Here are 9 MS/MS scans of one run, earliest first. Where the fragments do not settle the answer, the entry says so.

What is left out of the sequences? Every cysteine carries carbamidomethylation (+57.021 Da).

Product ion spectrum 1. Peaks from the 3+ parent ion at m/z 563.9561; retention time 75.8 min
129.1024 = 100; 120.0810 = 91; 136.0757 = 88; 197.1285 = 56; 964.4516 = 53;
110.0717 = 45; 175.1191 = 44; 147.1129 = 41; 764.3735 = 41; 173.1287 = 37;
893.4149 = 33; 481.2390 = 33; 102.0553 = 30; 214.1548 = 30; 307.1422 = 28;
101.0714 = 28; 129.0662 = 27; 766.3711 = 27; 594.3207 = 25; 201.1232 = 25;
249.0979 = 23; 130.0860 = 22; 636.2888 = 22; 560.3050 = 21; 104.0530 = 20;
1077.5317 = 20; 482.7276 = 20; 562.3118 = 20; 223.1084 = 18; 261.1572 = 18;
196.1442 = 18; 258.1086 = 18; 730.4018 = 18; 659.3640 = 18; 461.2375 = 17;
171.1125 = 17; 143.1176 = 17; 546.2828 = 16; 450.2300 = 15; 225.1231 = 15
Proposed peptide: QIEQILAESDQMRK selected as M+1 (90%)
Formula: C70H121N21O25S
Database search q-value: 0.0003
Measured neutral mass: 1688.846 Da (M+1 peak)
Order taken from the database: Q1-I5, S9-D10, Q11-R13
Matched peaks:
129.1024 = 100 y1-H2O; 120.0810 = 91 n/a; 136.0757 = 88 n/a; 197.1285 = 56 n/a; 964.4516 = 53 y8;
110.0717 = 45 n/a; 175.1191 = 44 n/a; 147.1129 = 41 y1; 764.3735 = 41 y6; 173.1287 = 37 n/a;
893.4149 = 33 y7; 481.2390 = 33 b4-H2O; 102.0553 = 30 imm(E); 214.1548 = 30 a2; 307.1422 = 28 n/a;
101.0714 = 28 a1; 129.0662 = 27 n/a; 766.3711 = 27 n/a; 594.3207 = 25 b5-H2O; 201.1232 = 25 n/a;
249.0979 = 23 n/a; 130.0860 = 22 y1-NH3; 636.2888 = 22 n/a; 560.3050 = 21 n/a; 104.0530 = 20 imm(M);
1077.5317 = 20 y9; 482.7276 = 20 y8++; 562.3118 = 20 y4; 223.1084 = 18 n/a; 261.1572 = 18 n/a;
196.1442 = 18 n/a; 258.1086 = 18 n/a; 730.4018 = 18 n/a; 659.3640 = 18 n/a; 461.2375 = 17 n/a;
171.1125 = 17 n/a; 143.1176 = 17 n/a; 546.2828 = 16 n/a; 450.2300 = 15 n/a; 225.1231 = 15 b2-NH3

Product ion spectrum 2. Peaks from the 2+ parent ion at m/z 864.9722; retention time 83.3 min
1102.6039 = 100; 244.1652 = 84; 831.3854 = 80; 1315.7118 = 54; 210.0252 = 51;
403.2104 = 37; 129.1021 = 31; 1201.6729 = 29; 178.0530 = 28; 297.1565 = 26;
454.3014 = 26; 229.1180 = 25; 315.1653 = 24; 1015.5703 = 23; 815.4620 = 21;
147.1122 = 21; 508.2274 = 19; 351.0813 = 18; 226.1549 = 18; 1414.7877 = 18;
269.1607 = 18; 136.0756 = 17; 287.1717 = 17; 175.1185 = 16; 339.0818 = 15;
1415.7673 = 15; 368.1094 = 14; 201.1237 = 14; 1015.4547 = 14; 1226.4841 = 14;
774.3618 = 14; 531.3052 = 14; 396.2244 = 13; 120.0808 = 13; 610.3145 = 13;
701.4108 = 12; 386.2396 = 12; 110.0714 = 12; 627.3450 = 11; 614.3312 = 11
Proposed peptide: GGSIVNVSSINGIKPMR (99%)
Formula: C73H129N23O23S
Precursor mass error: -3.1 ppm
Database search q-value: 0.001
Measured neutral mass: 1727.930 Da
Order taken from the database: G1-I4, S9-I10, G12-I13, P15-M16
Matched peaks:
1102.6039 = 100 y10; 244.1652 = 84 n/a; 831.3854 = 80 n/a; 1315.7118 = 54 y12; 210.0252 = 51 n/a;
403.2104 = 37 y3; 129.1021 = 31 n/a; 1201.6729 = 29 y11; 178.0530 = 28 n/a; 297.1565 = 26 b4-H2O;
454.3014 = 26 n/a; 229.1180 = 25 n/a; 315.1653 = 24 b4; 1015.5703 = 23 y9; 815.4620 = 21 y7;
147.1122 = 21 n/a; 508.2274 = 19 n/a; 351.0813 = 18 n/a; 226.1549 = 18 internal KP; 1414.7877 = 18 y13;
269.1607 = 18 n/a; 136.0756 = 17 n/a; 287.1717 = 17 a4; 175.1185 = 16 y1; 339.0818 = 15 n/a;
1415.7673 = 15 n/a; 368.1094 = 14 n/a; 201.1237 = 14 internal SI; 1015.4547 = 14 n/a; 1226.4841 = 14 n/a;
774.3618 = 14 n/a; 531.3052 = 14 y4; 396.2244 = 13 b5-H2O; 120.0808 = 13 n/a; 610.3145 = 13 b7-NH3;
701.4108 = 12 y6; 386.2396 = 12 n/a; 110.0714 = 12 n/a; 627.3450 = 11 b7; 614.3312 = 11 n/a

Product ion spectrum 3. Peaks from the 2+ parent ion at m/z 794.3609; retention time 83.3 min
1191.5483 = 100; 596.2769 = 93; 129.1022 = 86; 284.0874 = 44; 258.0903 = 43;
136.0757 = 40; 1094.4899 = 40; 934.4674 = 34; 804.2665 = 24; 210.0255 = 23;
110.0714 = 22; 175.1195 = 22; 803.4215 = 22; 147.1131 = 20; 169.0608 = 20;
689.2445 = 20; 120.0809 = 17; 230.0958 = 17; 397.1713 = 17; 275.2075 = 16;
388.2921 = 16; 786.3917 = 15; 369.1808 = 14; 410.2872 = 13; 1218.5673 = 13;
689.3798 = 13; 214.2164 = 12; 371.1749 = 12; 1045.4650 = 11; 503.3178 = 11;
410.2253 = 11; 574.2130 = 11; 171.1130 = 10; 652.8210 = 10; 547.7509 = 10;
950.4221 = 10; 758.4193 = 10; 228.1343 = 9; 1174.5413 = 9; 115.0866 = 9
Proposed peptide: AN[Ammonia-loss]DLPCMNADDLKK (75%)
Measured neutral mass: 1586.707 Da
Matched peaks:
1191.5483 = 100 y10; 596.2769 = 93 y10++; 129.1022 = 86 y1-H2O; 284.0874 = 44 b3; 258.0903 = 43 internal PC;
136.0757 = 40 n/a; 1094.4899 = 40 y9; 934.4674 = 34 y8; 804.2665 = 24 n/a; 210.0255 = 23 n/a;
110.0714 = 22 n/a; 175.1195 = 22 n/a; 803.4215 = 22 y7; 147.1131 = 20 y1; 169.0608 = 20 b2;
689.2445 = 20 n/a; 120.0809 = 17 n/a; 230.0958 = 17 internal PC-CO; 397.1713 = 17 b4; 275.2075 = 16 y2;
388.2921 = 16 y3; 786.3917 = 15 y7-NH3; 369.1808 = 14 n/a; 410.2872 = 13 n/a; 1218.5673 = 13 n/a;
689.3798 = 13 y6; 214.2164 = 12 n/a; 371.1749 = 12 internal LPC; 1045.4650 = 11 n/a; 503.3178 = 11 y4;
410.2253 = 11 n/a; 574.2130 = 11 internal PCMNA; 171.1130 = 10 n/a; 652.8210 = 10 y11++; 547.7509 = 10 y9++;
950.4221 = 10 n/a; 758.4193 = 10 n/a; 228.1343 = 9 n/a; 1174.5413 = 9 n/a; 115.0866 = 9 n/a

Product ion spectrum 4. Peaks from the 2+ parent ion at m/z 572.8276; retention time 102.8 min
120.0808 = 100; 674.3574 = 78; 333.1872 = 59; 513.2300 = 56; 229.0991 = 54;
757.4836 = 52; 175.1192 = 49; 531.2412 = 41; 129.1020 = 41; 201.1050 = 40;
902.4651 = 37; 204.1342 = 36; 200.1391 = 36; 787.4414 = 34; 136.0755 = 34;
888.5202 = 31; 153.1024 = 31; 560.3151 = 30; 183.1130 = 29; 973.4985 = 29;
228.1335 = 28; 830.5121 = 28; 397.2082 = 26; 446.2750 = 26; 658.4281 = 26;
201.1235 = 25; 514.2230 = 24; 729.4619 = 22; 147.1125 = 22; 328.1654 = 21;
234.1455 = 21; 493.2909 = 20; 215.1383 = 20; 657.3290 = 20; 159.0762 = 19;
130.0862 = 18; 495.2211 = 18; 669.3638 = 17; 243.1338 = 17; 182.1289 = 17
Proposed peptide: GTPMVVELIGK selected as M+1 (99%)
Formula: C51H90N12O15S
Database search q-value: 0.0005
Measured neutral mass: 1143.641 Da (M+1 peak)
Order taken from the database: G1-T2, V5-I9
Matched peaks:
120.0808 = 100 n/a; 674.3574 = 78 n/a; 333.1872 = 59 n/a; 513.2300 = 56 n/a; 229.0991 = 54 n/a;
757.4836 = 52 y7; 175.1192 = 49 n/a; 531.2412 = 41 n/a; 129.1020 = 41 y1-H2O; 201.1050 = 40 n/a;
902.4651 = 37 n/a; 204.1342 = 36 y2; 200.1391 = 36 n/a; 787.4414 = 34 n/a; 136.0755 = 34 n/a;
888.5202 = 31 y8; 153.1024 = 31 n/a; 560.3151 = 30 n/a; 183.1130 = 29 n/a; 973.4985 = 29 n/a;
228.1335 = 28 a3; 830.5121 = 28 n/a; 397.2082 = 26 n/a; 446.2750 = 26 n/a; 658.4281 = 26 n/a;
201.1235 = 25 n/a; 514.2230 = 24 n/a; 729.4619 = 22 n/a; 147.1125 = 22 y1; 328.1654 = 21 n/a;
234.1455 = 21 n/a; 493.2909 = 20 y9++; 215.1383 = 20 n/a; 657.3290 = 20 n/a; 159.0762 = 19 b2;
130.0862 = 18 y1-NH3; 495.2211 = 18 n/a; 669.3638 = 17 n/a; 243.1338 = 17 n/a; 182.1289 = 17 n/a

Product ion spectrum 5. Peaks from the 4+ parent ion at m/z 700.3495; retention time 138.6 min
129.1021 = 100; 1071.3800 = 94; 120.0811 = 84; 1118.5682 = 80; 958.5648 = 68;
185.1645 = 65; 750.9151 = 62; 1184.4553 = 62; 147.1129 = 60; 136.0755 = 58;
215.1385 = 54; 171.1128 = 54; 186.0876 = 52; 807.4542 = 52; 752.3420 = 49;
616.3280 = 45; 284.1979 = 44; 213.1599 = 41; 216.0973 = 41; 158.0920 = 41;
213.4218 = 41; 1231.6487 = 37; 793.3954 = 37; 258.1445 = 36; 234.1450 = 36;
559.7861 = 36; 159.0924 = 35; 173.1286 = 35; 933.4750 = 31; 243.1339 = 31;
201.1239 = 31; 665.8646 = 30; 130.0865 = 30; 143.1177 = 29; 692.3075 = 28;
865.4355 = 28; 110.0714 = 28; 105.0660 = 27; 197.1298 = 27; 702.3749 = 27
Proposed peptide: ADCHPMMNGGILVAVLGQLKTEGEEK selected as M+1 (90%)
Formula: C118H197N33O39S3
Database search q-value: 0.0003
Measured neutral mass: 2797.369 Da (M+1 peak)
Order taken from the database: A1-G10, V13-A14, G17-Q18, L19-K20, T21-E25
Matched peaks:
129.1021 = 100 y1-H2O; 1071.3800 = 94 b10; 120.0811 = 84 n/a; 1118.5682 = 80 y10; 958.5648 = 68 n/a;
185.1645 = 65 n/a; 750.9151 = 62 y14++; 1184.4553 = 62 b11; 147.1129 = 60 y1; 136.0755 = 58 n/a;
215.1385 = 54 n/a; 171.1128 = 54 n/a; 186.0876 = 52 n/a; 807.4542 = 52 y15++; 752.3420 = 49 n/a;
616.3280 = 45 y11++; 284.1979 = 44 internal GIL; 213.1599 = 41 n/a; 216.0973 = 41 n/a; 158.0920 = 41 n/a;
213.4218 = 41 n/a; 1231.6487 = 37 y11; 793.3954 = 37 n/a; 258.1445 = 36 y2-H2O; 234.1450 = 36 n/a;
559.7861 = 36 y10++; 159.0924 = 35 n/a; 173.1286 = 35 n/a; 933.4750 = 31 y8; 243.1339 = 31 n/a;
201.1239 = 31 n/a; 665.8646 = 30 y12++; 130.0865 = 30 y1-NH3; 143.1177 = 29 n/a; 692.3075 = 28 y6;
865.4355 = 28 n/a; 110.0714 = 28 imm(H); 105.0660 = 27 n/a; 197.1298 = 27 n/a; 702.3749 = 27 n/a

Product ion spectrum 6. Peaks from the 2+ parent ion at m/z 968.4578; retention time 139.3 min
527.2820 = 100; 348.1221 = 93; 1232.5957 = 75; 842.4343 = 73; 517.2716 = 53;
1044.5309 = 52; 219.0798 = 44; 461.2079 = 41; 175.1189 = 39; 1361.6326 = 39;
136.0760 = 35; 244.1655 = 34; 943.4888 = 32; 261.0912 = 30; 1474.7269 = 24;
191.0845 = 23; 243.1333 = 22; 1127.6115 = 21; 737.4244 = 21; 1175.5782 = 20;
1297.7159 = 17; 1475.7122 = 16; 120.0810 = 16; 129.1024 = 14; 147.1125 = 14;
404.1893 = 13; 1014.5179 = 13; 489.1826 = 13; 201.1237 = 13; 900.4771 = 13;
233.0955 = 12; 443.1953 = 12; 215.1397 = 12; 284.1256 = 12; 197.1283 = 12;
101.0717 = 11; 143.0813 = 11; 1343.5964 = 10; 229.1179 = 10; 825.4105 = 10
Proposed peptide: SMEILEGMTTPLDLNDR selected as M+1 (90%)
Formula: C80H135N21O30S2
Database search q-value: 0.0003
Measured neutral mass: 1934.901 Da (M+1 peak)
Order taken from the database: S1-M2, P11-D13, N15-D16
Matched peaks:
527.2820 = 100 n/a; 348.1221 = 93 b3; 1232.5957 = 75 y11; 842.4343 = 73 y7; 517.2716 = 53 y4;
1044.5309 = 52 y9; 219.0798 = 44 b2; 461.2079 = 41 b4; 175.1189 = 39 y1; 1361.6326 = 39 y12;
136.0760 = 35 n/a; 244.1655 = 34 n/a; 943.4888 = 32 y8; 261.0912 = 30 internal ME; 1474.7269 = 24 y13;
191.0845 = 23 a2; 243.1333 = 22 internal EI; 1127.6115 = 21 n/a; 737.4244 = 21 n/a; 1175.5782 = 20 y10;
1297.7159 = 17 n/a; 1475.7122 = 16 n/a; 120.0810 = 16 n/a; 129.1024 = 14 n/a; 147.1125 = 14 n/a;
404.1893 = 13 y3; 1014.5179 = 13 n/a; 489.1826 = 13 n/a; 201.1237 = 13 internal LD-CO; 900.4771 = 13 n/a;
233.0955 = 12 internal MT; 443.1953 = 12 b4-H2O; 215.1397 = 12 internal EI-CO; 284.1256 = 12 n/a; 197.1283 = 12 n/a;
101.0717 = 11 n/a; 143.0813 = 11 n/a; 1343.5964 = 10 n/a; 229.1179 = 10 internal LD; 825.4105 = 10 y7-NH3

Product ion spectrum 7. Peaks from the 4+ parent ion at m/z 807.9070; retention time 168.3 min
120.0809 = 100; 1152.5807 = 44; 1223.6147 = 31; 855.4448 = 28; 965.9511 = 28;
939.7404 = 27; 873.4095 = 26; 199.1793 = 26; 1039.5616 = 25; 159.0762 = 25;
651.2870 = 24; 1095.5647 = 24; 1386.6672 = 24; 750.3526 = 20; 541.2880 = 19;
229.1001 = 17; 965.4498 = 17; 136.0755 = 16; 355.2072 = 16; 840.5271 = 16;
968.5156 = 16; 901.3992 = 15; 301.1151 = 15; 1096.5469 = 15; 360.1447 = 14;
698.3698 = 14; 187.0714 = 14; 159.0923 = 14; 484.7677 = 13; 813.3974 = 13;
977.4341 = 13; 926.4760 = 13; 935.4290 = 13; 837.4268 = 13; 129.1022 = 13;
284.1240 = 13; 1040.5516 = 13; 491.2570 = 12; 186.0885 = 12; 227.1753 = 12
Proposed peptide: ILDPDTTVLAIFPSPMMYAGPTEVQWHAK (90%)
Formula: C149H226N34O42S2
Precursor mass error: -1.4 ppm
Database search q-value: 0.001
Measured neutral mass: 3227.599 Da
Order taken from the database: D3-V8, I11-F12, P13-S14, P15-M17, P21-Q25, H27-K29
Matched peaks:
120.0809 = 100 imm(F); 1152.5807 = 44 y10; 1223.6147 = 31 y11; 855.4448 = 28 b8; 965.9511 = 28 y17++ 13C;
939.7404 = 27 n/a; 873.4095 = 26 y15++; 199.1793 = 26 a2; 1039.5616 = 25 b10; 159.0762 = 25 n/a;
651.2870 = 24 n/a; 1095.5647 = 24 y9; 1386.6672 = 24 y12; 750.3526 = 20 y13-H2O++; 541.2880 = 19 y4;
229.1001 = 17 internal PM; 965.4498 = 17 y17++; 136.0755 = 16 imm(Y); 355.2072 = 16 y3; 840.5271 = 16 n/a;
968.5156 = 16 b9; 901.3992 = 15 n/a; 301.1151 = 15 n/a; 1096.5469 = 15 n/a; 360.1447 = 14 n/a;
698.3698 = 14 n/a; 187.0714 = 14 n/a; 159.0923 = 14 imm(W); 484.7677 = 13 n/a; 813.3974 = 13 n/a;
977.4341 = 13 n/a; 926.4760 = 13 n/a; 935.4290 = 13 n/a; 837.4268 = 13 b8-H2O; 129.1022 = 13 y1-H2O;
284.1240 = 13 n/a; 1040.5516 = 13 n/a; 491.2570 = 12 n/a; 186.0885 = 12 n/a; 227.1753 = 12 b2

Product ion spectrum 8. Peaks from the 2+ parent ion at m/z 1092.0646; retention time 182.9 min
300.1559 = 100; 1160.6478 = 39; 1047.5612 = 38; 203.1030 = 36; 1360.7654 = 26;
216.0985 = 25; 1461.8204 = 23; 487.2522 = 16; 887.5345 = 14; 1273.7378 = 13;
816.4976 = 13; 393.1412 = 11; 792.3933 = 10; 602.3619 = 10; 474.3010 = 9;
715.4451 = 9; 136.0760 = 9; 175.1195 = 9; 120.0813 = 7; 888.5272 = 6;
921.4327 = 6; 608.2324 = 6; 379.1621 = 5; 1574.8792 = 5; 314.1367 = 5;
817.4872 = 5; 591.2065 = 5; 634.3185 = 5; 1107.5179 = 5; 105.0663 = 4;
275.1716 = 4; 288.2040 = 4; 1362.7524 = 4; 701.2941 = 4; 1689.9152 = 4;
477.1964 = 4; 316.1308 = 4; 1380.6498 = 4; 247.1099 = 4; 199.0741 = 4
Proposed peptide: SQYNDLTSLLCATLQSVLR selected as M+1 (99%)
Formula: C93H156N26O32S
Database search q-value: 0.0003
Measured neutral mass: 2182.115 Da (M+1 peak)
Order taken from the database: S1-Q2, S16-V17
Matched peaks:
300.1559 = 100 n/a; 1160.6478 = 39 y10; 1047.5612 = 38 y9; 203.1030 = 36 n/a; 1360.7654 = 26 y12;
216.0985 = 25 b2; 1461.8204 = 23 y13; 487.2522 = 16 n/a; 887.5345 = 14 y8; 1273.7378 = 13 y11;
816.4976 = 13 y7; 393.1412 = 11 internal YND; 792.3933 = 10 n/a; 602.3619 = 10 y5; 474.3010 = 9 y4;
715.4451 = 9 y6; 136.0760 = 9 imm(Y); 175.1195 = 9 y1; 120.0813 = 7 n/a; 888.5272 = 6 n/a;
921.4327 = 6 n/a; 608.2324 = 6 b5; 379.1621 = 5 b3; 1574.8792 = 5 y14; 314.1367 = 5 n/a;
817.4872 = 5 n/a; 591.2065 = 5 b5-NH3; 634.3185 = 5 n/a; 1107.5179 = 5 n/a; 105.0663 = 4 n/a;
275.1716 = 4 n/a; 288.2040 = 4 y2; 1362.7524 = 4 n/a; 701.2941 = 4 n/a; 1689.9152 = 4 y15;
477.1964 = 4 n/a; 316.1308 = 4 n/a; 1380.6498 = 4 n/a; 247.1099 = 4 n/a; 199.0741 = 4 b2-NH3

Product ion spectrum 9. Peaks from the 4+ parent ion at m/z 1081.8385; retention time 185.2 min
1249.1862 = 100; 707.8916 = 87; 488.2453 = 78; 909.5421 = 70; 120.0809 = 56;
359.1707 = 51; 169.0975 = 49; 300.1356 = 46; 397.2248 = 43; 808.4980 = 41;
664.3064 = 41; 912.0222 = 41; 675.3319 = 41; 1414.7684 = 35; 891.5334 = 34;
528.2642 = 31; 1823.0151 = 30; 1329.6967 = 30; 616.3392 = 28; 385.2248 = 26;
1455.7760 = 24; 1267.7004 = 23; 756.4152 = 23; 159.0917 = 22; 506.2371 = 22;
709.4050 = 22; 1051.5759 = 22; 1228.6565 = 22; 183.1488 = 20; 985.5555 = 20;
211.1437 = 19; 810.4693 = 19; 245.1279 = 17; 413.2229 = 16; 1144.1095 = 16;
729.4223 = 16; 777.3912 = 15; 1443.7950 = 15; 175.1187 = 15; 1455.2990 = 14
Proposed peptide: VPLGVTAGITPFNFPAMIPLWMFPVALITGNTQVLKPSER selected as M+1 (90%)
Formula: C204H320N48O51S2
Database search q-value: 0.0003
Measured neutral mass: 4323.325 Da (M+1 peak)
Order taken from the database: V1-I9, P11-N13, P15-I18, P19-L20, W21-M22, P24-I28, G30-V34, P37-E39
Matched peaks:
1249.1862 = 100 y22++; 707.8916 = 87 n/a; 488.2453 = 78 y4; 909.5421 = 70 b10; 120.0809 = 56 imm(F);
359.1707 = 51 internal PFN; 169.0975 = 49 internal PA; 300.1356 = 46 internal PAM; 397.2248 = 43 internal PLW; 808.4980 = 41 b9;
664.3064 = 41 n/a; 912.0222 = 41 y17++; 675.3319 = 41 internal PLWMF; 1414.7684 = 35 b14; 891.5334 = 34 b10-H2O;
528.2642 = 31 internal PLWM; 1823.0151 = 30 y17; 1329.6967 = 30 y12; 616.3392 = 28 y5; 385.2248 = 26 n/a;
1455.7760 = 24 n/a; 1267.7004 = 23 b13; 756.4152 = 23 n/a; 159.0917 = 22 imm(W); 506.2371 = 22 internal PFNF;
709.4050 = 22 n/a; 1051.5759 = 22 n/a; 1228.6565 = 22 y11; 183.1488 = 20 internal PL-CO; 985.5555 = 20 y18++;
211.1437 = 19 internal PL; 810.4693 = 19 y7-H2O; 245.1279 = 17 internal PF; 413.2229 = 16 internal PAMI; 1144.1095 = 16 y20++;
729.4223 = 16 y6; 777.3912 = 15 n/a; 1443.7950 = 15 n/a; 175.1187 = 15 y1; 1455.2990 = 14 y26++

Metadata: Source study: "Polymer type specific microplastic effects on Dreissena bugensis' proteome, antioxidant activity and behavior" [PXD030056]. The sample derives from Dreissena rostriformis bugensis. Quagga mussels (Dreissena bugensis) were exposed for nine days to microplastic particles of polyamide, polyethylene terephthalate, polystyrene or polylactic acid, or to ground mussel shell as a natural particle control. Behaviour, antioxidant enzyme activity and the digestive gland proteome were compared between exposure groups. The sample: material: digestive gland. The protease here was trypsin. The instrument used was Q Exactive HF-X.